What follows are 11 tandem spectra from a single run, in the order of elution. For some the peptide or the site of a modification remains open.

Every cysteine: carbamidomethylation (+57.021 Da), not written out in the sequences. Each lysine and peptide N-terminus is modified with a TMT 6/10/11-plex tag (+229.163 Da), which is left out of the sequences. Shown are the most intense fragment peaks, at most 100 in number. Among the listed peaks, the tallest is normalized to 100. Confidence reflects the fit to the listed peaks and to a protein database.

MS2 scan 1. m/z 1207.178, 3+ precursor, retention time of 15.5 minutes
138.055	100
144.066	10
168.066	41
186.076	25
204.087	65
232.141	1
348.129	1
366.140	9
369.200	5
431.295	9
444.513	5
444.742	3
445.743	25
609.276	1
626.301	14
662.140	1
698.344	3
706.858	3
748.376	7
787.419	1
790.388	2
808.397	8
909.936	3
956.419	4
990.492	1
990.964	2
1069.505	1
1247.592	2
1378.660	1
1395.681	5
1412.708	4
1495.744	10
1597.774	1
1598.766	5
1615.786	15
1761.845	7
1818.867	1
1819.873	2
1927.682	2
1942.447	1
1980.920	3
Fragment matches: [(138.055, "oxonium HexNAc fragment"), (204.087, "oxonium HexNAc"), (168.066, "oxonium HexNAc-2H2O"), (186.076, "oxonium HexNAc-H2O"), (1615.786, "Y1+"), (626.301, "y5+"), (144.066, "oxonium HexNAc fragment"), (366.140, "oxonium HexHexNAc"), (808.397, "Y1++"), (1761.845, "Y1+Fuc+"), (369.200, "y3+"), (1412.708, "Y0+"), (956.419, "y8+"), (909.936, "Y2++"), (706.858, "Y0++"), (1980.920, "Y3+"), (1819.873, "Y2+ 13C"), (990.964, "Y3++"), (1818.867, "Y2+"), (609.276, "y5-NH3+"), (1069.505, "y9+"), (232.141, "y2+"), (787.419, "b5+")]
Peptide: NLSQDQEHGR plus an N-glycan near 2206 Da; its composition is open, taking the precursor as the M+1 isotope peak
Assignment confidence: 90%

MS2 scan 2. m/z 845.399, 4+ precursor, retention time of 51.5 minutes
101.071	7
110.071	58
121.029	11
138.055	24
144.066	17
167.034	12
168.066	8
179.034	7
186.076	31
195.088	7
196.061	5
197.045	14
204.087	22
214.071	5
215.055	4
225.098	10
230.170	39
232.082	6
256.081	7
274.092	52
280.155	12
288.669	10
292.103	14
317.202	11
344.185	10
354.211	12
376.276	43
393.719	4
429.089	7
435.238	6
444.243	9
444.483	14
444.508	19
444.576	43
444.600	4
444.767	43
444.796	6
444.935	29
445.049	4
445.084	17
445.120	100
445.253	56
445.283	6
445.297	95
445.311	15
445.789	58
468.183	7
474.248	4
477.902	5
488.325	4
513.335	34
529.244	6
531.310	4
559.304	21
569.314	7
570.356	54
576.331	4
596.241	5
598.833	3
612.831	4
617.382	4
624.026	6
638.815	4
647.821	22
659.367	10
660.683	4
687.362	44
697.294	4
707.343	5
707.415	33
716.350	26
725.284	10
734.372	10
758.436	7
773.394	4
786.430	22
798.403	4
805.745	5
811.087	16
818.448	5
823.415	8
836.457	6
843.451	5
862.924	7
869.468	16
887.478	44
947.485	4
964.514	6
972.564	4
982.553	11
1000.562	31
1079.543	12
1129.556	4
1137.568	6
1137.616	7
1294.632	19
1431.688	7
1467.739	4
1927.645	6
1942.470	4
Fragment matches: [(110.071, "imm(H)"), (570.356, "y3+"), (274.092, "oxonium NeuAc-H2O"), (687.362, "b4+"), (887.478, "b6+"), (376.276, "y1+"), (230.170, "tag ion"), (513.335, "y2+"), (707.415, "y4+"), (186.076, "oxonium HexNAc-H2O"), (1000.562, "b7+"), (716.350, "y10++"), (138.055, "oxonium HexNAc fragment"), (204.087, "oxonium HexNAc"), (647.821, "y9++"), (786.430, "b5+"), (559.304, "b3+"), (1294.632, "y9+"), (144.066, "oxonium HexNAc fragment"), (811.087, "Y0+++"), (869.468, "b6-H2O+"), (292.103, "oxonium NeuAc"), (1079.543, "y7+"), (354.211, "y4++"), (317.202, "b1+"), (982.553, "b7-H2O+"), (734.372, "b11++"), (225.098, "HS internal"), (659.367, "a4+"), (168.066, "oxonium HexNAc-2H2O"), (823.415, "y12++"), (1431.688, "y10+"), (1137.616, "b8+"), (468.183, "HSQD internal"), (195.088, "HG internal"), (758.436, "a5+"), (101.071, "imm(Q)"), (862.924, "b13++"), (569.314, "b8++"), (836.457, "y5+"), (964.514, "y6+"), (477.902, "y10+++"), (818.448, "y5-H2O+"), (707.343, "y10-H2O++"), (972.564, "a7+"), (612.831, "b9++"), (798.403, "b12++"), (1467.739, "b11+"), (638.815, "y9-H2O++"), (947.485, "y6-NH3+"), (531.310, "a3+"), (474.248, "y6-NH3++")]
Peptide: SQNQVTIHSQDQEHGHK and O-linked sugar of composition HexNAc1Hex1NeuAc2 (+947.323 Da), position not fixed by the fragments
Assignment confidence: 90%

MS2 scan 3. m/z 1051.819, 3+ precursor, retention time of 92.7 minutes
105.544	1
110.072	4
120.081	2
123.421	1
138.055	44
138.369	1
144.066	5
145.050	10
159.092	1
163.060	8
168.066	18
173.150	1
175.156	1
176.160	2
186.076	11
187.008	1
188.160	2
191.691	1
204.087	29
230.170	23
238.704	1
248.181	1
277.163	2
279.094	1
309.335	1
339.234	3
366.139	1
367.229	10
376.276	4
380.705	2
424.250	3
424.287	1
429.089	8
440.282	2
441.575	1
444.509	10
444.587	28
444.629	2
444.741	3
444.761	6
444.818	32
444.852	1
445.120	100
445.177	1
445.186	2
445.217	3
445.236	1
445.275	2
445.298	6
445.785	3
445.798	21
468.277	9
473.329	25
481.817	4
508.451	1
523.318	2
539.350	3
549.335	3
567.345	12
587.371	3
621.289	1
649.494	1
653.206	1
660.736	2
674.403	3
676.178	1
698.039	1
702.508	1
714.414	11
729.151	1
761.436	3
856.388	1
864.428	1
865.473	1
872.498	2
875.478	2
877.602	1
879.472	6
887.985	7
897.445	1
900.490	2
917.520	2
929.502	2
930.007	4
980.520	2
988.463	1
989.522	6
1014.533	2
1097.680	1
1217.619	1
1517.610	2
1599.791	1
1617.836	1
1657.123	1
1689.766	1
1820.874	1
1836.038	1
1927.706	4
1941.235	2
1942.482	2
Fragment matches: [(138.055, "oxonium HexNAc fragment"), (204.087, "oxonium HexNAc"), (473.329, "y2+"), (230.170, "tag ion"), (168.066, "oxonium HexNAc-2H2O"), (567.345, "b3+"), (186.076, "oxonium HexNAc-H2O"), (714.414, "b4+"), (367.229, "b1+"), (468.277, "b2+"), (887.985, "Y0++"), (989.522, "Y1++"), (144.066, "oxonium HexNAc fragment"), (376.276, "y1+"), (110.072, "imm(H)"), (539.350, "a3+"), (674.403, "y4+"), (339.234, "a1+"), (761.436, "y5+"), (549.335, "b3-H2O+"), (587.371, "y3+"), (900.490, "b5+"), (120.081, "imm(F)"), (872.498, "a5+"), (440.282, "a2+"), (1014.533, "b6+"), (875.478, "y6+"), (159.092, "imm(W)"), (366.139, "oxonium HexHexNAc")]
Peptide: HTVFWN(+1378.48)SSNPK
Assignment confidence: 90%
Modifications: an N-glycan of composition HexNAc2Hex6 on N6
Organism: Homo sapiens

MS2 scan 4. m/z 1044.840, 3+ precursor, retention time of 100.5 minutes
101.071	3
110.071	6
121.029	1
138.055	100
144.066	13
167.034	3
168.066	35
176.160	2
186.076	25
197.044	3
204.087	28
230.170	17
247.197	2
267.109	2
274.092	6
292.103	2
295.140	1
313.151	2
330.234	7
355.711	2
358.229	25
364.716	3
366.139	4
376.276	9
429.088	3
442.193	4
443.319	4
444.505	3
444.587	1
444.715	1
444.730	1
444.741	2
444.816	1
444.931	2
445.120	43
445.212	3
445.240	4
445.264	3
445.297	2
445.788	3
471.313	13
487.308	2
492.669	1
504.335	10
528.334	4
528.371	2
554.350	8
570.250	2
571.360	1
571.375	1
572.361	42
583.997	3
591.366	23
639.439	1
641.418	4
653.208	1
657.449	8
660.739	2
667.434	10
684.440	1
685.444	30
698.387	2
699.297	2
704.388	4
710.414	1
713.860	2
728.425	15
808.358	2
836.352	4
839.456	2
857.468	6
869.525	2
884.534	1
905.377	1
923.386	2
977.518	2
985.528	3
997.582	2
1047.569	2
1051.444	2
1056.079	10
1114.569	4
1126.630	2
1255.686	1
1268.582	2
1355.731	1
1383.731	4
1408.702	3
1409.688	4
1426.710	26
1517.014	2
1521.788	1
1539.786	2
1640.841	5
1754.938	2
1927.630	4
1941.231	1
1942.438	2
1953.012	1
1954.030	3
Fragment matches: [(138.055, "oxonium HexNAc fragment"), (572.361, "b3+"), (168.066, "oxonium HexNAc-2H2O"), (685.444, "b4+"), (204.087, "oxonium HexNAc"), (1426.710, "y10+"), (358.229, "b1+"), (186.076, "oxonium HexNAc-H2O"), (591.366, "y3+"), (230.170, "tag ion"), (728.425, "y4+"), (471.313, "b2+"), (144.066, "oxonium HexNAc fragment"), (1056.079, "Y0++"), (667.434, "b4-H2O+"), (504.335, "y2+"), (376.276, "y1+"), (554.350, "b3-H2O+"), (657.449, "a4+"), (330.234, "a1+"), (110.071, "imm(H)"), (857.468, "y5+"), (274.092, "oxonium NeuAc-H2O"), (1640.841, "y12+"), (704.388, "Y0+++"), (366.139, "oxonium HexHexNAc"), (1409.688, "y10-NH3+"), (1383.731, "b10+"), (443.319, "a2+"), (442.193, "PSQE internal"), (1114.569, "y7+"), (985.528, "y6+"), (1408.702, "y10-H2O+"), (364.716, "y4++"), (101.071, "imm(Q)"), (1126.630, "b8+"), (713.860, "y10++"), (292.103, "oxonium NeuAc"), (839.456, "y5-H2O+"), (1539.786, "y11+"), (570.250, "PSQEQ internal"), (267.109, "EH internal"), (869.525, "b6+"), (355.711, "y4-H2O++"), (313.151, "PSQ internal"), (487.308, "y2-NH3+"), (997.582, "b7+"), (699.297, "PSQEQE internal"), (1521.788, "y11-H2O+"), (710.414, "y4-H2O+"), (1355.731, "a10+"), (295.140, "PSQ-H2O internal")]
Peptide: QITIPSQEQEHSQK and O-linked sugar of composition HexNAc2Hex2NeuAc1 (+1021.360 Da), position not fixed by the fragments
Assignment confidence: 90%

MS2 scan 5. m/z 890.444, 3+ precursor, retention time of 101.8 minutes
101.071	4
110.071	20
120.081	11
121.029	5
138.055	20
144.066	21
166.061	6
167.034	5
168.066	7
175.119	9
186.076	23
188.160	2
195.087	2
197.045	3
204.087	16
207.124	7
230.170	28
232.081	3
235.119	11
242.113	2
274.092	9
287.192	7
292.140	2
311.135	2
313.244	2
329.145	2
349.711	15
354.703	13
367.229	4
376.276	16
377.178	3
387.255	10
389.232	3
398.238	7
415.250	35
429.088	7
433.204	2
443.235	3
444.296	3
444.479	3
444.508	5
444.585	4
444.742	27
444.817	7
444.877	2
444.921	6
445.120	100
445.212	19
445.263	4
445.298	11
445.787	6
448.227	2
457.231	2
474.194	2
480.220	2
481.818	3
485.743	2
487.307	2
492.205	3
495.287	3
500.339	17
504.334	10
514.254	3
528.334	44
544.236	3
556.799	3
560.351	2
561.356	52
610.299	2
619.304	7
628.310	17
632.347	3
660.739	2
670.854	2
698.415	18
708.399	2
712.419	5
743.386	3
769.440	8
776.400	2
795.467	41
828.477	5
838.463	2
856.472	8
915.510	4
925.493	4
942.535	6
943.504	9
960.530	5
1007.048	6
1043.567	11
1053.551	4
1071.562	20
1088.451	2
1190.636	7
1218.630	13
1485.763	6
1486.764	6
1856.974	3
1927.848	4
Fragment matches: [(561.356, "y3+"), (528.334, "b3+"), (795.467, "y5+"), (415.250, "b2+"), (230.170, "tag ion"), (186.076, "oxonium HexNAc-H2O"), (144.066, "oxonium HexNAc fragment"), (110.071, "imm(H)"), (1071.562, "b9+"), (138.055, "oxonium HexNAc fragment"), (698.415, "y4+"), (500.339, "a3+"), (376.276, "y1+"), (204.087, "oxonium HexNAc"), (349.711, "y4++"), (1218.630, "b10+"), (1043.567, "a9+"), (235.119, "PH internal"), (120.081, "imm(F)"), (387.255, "a2+"), (504.334, "y2+"), (274.092, "oxonium NeuAc-H2O"), (943.504, "b8+"), (856.472, "b7+"), (769.440, "b6+"), (398.238, "y5++"), (1190.636, "a10+"), (207.124, "PH-CO internal"), (168.066, "oxonium HexNAc-2H2O"), (287.192, "b1+"), (1007.048, "Y0++"), (942.535, "y6+"), (1486.764, "y12+ 13C"), (1485.763, "y12+"), (712.419, "b5+"), (828.477, "a7+"), (101.071, "imm(Q)"), (915.510, "a8+"), (1053.551, "b9-H2O+"), (925.493, "b8-H2O+"), (743.386, "y12++"), (544.236, "PSGSSQ internal"), (195.087, "HG internal"), (838.463, "b7-H2O+"), (329.145, "PSGS internal"), (292.140, "PHG internal"), (242.113, "PSG internal"), (487.307, "y2-NH3+")]
Peptide: GQLPSGSSQFPHGQK plus O-linked sugar of composition HexNAc1Hex1NeuAc1 (+656.228 Da), site not determined
Assignment confidence: 90%

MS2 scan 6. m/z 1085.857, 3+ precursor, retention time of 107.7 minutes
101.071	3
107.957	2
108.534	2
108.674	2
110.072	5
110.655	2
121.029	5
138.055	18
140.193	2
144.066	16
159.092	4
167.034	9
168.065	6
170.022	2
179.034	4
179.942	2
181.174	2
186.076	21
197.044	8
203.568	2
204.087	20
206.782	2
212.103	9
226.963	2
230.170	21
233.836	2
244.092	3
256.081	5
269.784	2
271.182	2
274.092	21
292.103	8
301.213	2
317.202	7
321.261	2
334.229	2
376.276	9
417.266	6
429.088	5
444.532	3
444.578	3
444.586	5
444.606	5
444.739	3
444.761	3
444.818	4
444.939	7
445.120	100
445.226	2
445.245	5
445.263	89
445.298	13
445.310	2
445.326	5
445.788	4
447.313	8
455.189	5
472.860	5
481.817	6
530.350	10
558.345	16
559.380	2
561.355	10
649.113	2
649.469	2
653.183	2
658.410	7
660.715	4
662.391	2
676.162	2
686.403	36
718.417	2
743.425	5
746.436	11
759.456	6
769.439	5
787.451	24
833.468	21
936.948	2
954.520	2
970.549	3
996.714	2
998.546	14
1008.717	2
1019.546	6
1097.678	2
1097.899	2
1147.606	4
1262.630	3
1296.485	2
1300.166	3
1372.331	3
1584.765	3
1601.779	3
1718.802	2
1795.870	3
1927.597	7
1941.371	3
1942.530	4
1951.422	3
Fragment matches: [(445.263, "b2+"), (686.403, "b4+"), (787.451, "b5+"), (833.468, "y6+"), (274.092, "oxonium NeuAc-H2O"), (186.076, "oxonium HexNAc-H2O"), (230.170, "tag ion"), (204.087, "oxonium HexNAc"), (138.055, "oxonium HexNAc fragment"), (144.066, "oxonium HexNAc fragment"), (558.345, "b3+"), (998.546, "b7+"), (746.436, "y5+"), (561.355, "y3+"), (530.350, "a3+"), (212.103, "PN internal"), (376.276, "y1+"), (447.313, "y2+"), (292.103, "oxonium NeuAc"), (658.410, "a4+"), (317.202, "b1+"), (417.266, "a2+"), (168.065, "oxonium HexNAc-2H2O"), (1019.546, "y7+"), (759.456, "a5+"), (455.189, "PNQD internal"), (769.439, "b5-H2O+"), (159.092, "imm(W)"), (1147.606, "y8+"), (1601.779, "y12+"), (1795.870, "y14-NH3+"), (1262.630, "y9+"), (244.092, "QD internal"), (1584.765, "y12-NH3+"), (1300.166, "Y0++"), (101.071, "imm(Q)"), (970.549, "a7+")]
Peptide: SQIQTPNPNQDQWSGQNAK, carrying O-linked sugar of composition HexNAc1Hex1NeuAc1 (+656.228 Da) at an undetermined site
Assignment confidence: 90%

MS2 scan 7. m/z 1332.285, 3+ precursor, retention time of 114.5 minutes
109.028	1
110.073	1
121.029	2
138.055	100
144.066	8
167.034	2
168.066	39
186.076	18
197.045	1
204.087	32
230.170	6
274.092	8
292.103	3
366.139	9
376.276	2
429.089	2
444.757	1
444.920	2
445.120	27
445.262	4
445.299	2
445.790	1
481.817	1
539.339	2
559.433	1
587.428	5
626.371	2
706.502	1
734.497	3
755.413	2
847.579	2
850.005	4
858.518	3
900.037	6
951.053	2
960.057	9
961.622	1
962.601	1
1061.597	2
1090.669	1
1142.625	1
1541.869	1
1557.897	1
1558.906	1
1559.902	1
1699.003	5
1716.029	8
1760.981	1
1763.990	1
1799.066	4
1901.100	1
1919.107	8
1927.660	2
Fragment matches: [(138.055, "oxonium HexNAc fragment"), (168.066, "oxonium HexNAc-2H2O"), (204.087, "oxonium HexNAc"), (186.076, "oxonium HexNAc-H2O"), (366.139, "oxonium HexHexNAc"), (960.057, "Y1++"), (144.066, "oxonium HexNAc fragment"), (1919.107, "Y1+"), (1716.029, "Y0+"), (274.092, "oxonium NeuAc-H2O"), (230.170, "tag ion"), (587.428, "b1+"), (292.103, "oxonium NeuAc"), (734.497, "b2+"), (858.518, "Y0++"), (376.276, "y1+"), (847.579, "b3+"), (626.371, "y3+"), (1061.597, "Y2++"), (755.413, "y4+"), (539.339, "y2+"), (1090.669, "b5+"), (559.433, "a1+"), (961.622, "b4+"), (706.502, "a2+"), (1142.625, "Y3++")]
Peptide: KFLN(+2278.81)ESYK
Assignment confidence: 90%
Modifications: an N-glycan of composition HexNAc5Hex6NeuAc1 on N4
Organism: Homo sapiens

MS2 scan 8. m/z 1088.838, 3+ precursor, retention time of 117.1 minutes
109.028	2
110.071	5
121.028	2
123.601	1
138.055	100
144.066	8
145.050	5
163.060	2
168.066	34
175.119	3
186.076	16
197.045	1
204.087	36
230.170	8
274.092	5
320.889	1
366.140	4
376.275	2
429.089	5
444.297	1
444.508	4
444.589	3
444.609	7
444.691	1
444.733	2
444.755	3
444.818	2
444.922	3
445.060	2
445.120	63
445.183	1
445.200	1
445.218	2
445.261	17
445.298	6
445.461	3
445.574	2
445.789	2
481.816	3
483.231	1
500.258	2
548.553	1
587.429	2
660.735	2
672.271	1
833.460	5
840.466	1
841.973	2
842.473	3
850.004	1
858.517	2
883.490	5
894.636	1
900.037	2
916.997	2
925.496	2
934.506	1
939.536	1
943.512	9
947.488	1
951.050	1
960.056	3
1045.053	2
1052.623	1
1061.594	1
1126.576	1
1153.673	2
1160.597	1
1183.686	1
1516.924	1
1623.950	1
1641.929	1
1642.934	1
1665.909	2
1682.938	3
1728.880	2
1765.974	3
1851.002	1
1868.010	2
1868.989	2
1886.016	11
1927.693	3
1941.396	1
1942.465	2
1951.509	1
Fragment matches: [(138.055, "oxonium HexNAc fragment"), (204.087, "oxonium HexNAc"), (168.066, "oxonium HexNAc-2H2O"), (186.076, "oxonium HexNAc-H2O"), (1886.016, "Y1+"), (943.512, "Y1++"), (144.066, "oxonium HexNAc fragment"), (230.170, "tag ion"), (110.071, "imm(H)"), (366.140, "oxonium HexHexNAc"), (175.119, "y1+"), (1682.938, "Y0+"), (842.473, "Y0++ 13C"), (841.973, "Y0++"), (1045.053, "Y2++"), (1153.673, "y10+"), (500.258, "y4+"), (840.466, "y7+"), (483.231, "y4-NH3+"), (939.536, "y8+"), (1052.623, "y9+"), (1183.686, "b9+")]
Peptide: GN(+1581.56)ETIVNLIHSTR
Assignment confidence: 90%
Modifications: an N-glycan of composition HexNAc3Hex6 on N2
Organism: Homo sapiens

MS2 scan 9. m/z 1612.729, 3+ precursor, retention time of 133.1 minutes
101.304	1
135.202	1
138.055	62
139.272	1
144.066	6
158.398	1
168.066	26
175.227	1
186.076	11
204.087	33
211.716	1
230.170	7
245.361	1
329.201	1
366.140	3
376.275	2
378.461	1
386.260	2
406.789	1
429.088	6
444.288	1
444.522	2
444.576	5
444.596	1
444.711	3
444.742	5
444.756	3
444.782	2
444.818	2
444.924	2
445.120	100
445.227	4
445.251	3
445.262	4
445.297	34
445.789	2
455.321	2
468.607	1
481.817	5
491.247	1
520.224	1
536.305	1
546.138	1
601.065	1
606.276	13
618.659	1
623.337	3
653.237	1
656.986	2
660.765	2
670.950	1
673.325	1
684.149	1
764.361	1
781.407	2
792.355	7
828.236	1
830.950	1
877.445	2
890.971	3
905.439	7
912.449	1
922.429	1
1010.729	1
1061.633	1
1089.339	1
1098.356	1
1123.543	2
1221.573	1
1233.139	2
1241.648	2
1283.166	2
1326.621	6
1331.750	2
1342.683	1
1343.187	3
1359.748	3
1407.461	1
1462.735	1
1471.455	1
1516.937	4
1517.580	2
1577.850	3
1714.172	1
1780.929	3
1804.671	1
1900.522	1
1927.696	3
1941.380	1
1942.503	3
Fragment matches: [(138.055, "oxonium HexNAc fragment"), (204.087, "oxonium HexNAc"), (168.066, "oxonium HexNAc-2H2O"), (606.276, "b3+"), (186.076, "oxonium HexNAc-H2O"), (792.355, "b4+"), (905.439, "b5+"), (230.170, "tag ion"), (144.066, "oxonium HexNAc fragment"), (1359.748, "b7+"), (366.140, "oxonium HexHexNAc"), (1577.850, "y10+"), (1343.187, "Y1++"), (623.337, "y3+"), (1123.543, "y8+"), (1331.750, "a7+"), (781.407, "y5+"), (1241.648, "Y0++"), (877.445, "a5+"), (376.275, "y1+"), (455.321, "PK internal"), (764.361, "a4+"), (536.305, "y2+"), (491.247, "b2+"), (912.449, "y6+")]
Peptide: TCDWLPKPNMSASCK, glycosylated (about 2353 Da of glycan, composition uncertain), taking the precursor as the M+1 isotope peak
Assignment confidence: 90%

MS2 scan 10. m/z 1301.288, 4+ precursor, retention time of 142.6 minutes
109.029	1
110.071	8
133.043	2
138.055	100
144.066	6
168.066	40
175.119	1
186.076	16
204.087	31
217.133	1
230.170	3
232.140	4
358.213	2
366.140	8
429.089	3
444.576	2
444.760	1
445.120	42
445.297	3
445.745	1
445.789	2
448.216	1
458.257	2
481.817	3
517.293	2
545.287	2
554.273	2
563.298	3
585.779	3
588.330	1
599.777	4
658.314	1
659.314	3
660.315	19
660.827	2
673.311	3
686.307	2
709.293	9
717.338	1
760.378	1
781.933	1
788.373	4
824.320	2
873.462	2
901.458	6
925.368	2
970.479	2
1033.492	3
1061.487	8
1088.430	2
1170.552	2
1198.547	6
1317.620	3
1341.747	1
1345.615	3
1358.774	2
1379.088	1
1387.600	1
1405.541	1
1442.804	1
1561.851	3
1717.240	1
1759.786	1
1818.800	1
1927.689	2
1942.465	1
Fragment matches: none made
Peptide: none found

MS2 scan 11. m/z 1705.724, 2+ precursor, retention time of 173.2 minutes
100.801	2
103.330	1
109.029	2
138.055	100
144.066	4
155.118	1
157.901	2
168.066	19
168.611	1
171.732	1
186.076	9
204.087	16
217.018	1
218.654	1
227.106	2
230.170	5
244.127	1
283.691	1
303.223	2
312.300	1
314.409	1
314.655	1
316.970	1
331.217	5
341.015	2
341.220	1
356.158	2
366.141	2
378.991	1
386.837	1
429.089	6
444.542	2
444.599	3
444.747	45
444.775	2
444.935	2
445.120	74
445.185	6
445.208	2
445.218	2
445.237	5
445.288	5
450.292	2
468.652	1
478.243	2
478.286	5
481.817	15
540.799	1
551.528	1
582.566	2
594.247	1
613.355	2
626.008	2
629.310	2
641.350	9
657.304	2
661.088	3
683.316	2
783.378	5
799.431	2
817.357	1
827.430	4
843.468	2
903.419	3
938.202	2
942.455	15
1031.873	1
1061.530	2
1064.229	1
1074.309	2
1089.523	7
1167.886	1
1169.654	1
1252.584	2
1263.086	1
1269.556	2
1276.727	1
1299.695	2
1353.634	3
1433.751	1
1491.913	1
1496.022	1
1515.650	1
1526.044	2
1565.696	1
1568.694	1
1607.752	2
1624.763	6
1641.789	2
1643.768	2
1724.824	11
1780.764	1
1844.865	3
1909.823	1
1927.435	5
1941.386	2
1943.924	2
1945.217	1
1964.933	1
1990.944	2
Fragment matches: [(138.055, "oxonium HexNAc fragment"), (168.066, "oxonium HexNAc-2H2O"), (204.087, "oxonium HexNAc"), (942.455, "b5+"), (186.076, "oxonium HexNAc-H2O"), (641.350, "b3+"), (1089.523, "b6+"), (331.217, "b1+"), (230.170, "tag ion"), (478.286, "b2+"), (144.066, "oxonium HexNAc fragment"), (827.430, "b4+"), (1844.865, "Y1+"), (1353.634, "b8+"), (450.292, "a2+"), (683.316, "y5-NH3+"), (1252.584, "b7+"), (799.431, "a4+"), (613.355, "a3+"), (1061.530, "a6+"), (1641.789, "Y0+"), (303.223, "a1+"), (366.141, "oxonium HexHexNAc")]
Peptide: TFYWDFYTN(+1768.64)R
Assignment confidence: 90%
Modifications: an N-glycan of composition HexNAc4Hex5Fuc1 on N9
Organism: Homo sapiens

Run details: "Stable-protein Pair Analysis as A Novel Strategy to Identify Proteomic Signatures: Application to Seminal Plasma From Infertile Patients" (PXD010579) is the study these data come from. The specimen is from Homo sapiens. The study sought seminal plasma proteome signatures of infertile men grouped by semen parameters (normozoospermic, asthenozoospermic, oligozoospermic, azoospermic; 4 each). It used TMT 10-plex quantification in two multiplex pools, each with 8 patient samples plus a pooled internal control, and analysed stable-protein pairs. The single deposited run is one multiplexed pool mixing several patient groups. Proteolysis: trypsin. Instrument = LTQ Orbitrap Velos; fragmentation = HCD.